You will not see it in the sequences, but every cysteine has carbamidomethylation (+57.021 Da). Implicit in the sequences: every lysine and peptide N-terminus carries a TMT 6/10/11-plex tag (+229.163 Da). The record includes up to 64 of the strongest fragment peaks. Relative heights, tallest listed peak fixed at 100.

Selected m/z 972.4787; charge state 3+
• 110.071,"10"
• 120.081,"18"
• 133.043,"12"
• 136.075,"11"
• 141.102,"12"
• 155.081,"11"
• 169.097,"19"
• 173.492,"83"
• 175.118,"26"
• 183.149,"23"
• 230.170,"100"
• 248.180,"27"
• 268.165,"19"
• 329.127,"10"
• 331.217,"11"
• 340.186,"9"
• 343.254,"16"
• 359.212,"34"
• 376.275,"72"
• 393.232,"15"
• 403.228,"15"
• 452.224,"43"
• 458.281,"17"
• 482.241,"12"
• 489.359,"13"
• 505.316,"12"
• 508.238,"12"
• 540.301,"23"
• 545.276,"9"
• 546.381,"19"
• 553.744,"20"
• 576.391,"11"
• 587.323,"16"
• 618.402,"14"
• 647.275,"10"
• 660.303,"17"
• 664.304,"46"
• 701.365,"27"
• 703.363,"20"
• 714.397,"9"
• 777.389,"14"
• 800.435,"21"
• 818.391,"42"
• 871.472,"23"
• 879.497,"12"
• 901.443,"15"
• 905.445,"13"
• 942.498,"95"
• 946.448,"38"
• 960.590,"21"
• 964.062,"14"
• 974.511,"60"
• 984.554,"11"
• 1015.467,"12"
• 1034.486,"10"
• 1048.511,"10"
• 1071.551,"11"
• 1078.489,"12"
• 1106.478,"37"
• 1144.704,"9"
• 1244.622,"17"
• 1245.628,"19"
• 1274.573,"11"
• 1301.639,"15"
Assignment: YFYDQCPAVAGLGPIEQLPDYNR (0.99)
Modified residues: only the fixed ones
Chemical formula: C130[13C]4H196N31[15N]O39S
Mass error: -0.7 ppm
Backbone bonds with an ion: 15 of 22
Neutral mass: 2914.414 Da
Matched peaks: 175.118 is y1; 452.224 is y3; 664.304 is y5; 777.389 is y6; 905.445 is y7; 1034.486 is y8; 1244.622 is y10; 1301.639 is y11; 393.232 is b1; 540.301 is b2; 703.363 is b3; 818.391 is b4; 946.448 is b5; 1106.478 is b6; 1274.573 is b8; 647.275 is y5-NH3; 1078.489 is a6; 268.165 is internal PAV; 329.127 is internal CPA; 340.186 is internal PIE; 120.081 is imm. F; 133.043 is imm. C(cam); 136.075 is imm. Y; 230.170 is intact tag; 1245.628 is y10+i
Another precursor seems to contribute: EVENVAITALEGLK (2+), giving 376.275 is y1; 458.281 is b2; 489.359 is y2; 546.381 is y3; 587.323 is b3; 701.365 is b4; 800.435 is b5; 871.472 is b6; 960.590 is y7; 984.554 is b7; 1144.704 is y9

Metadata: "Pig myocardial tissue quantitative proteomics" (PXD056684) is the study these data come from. The sample under study is from Sus scrofa domesticus. Recorded for this sample: strain: Large White; material: myocardial tissue. Proteins were subjected to digestion with trypsin. The spectra come from Orbitrap Fusion, and fragmentation was by HCD.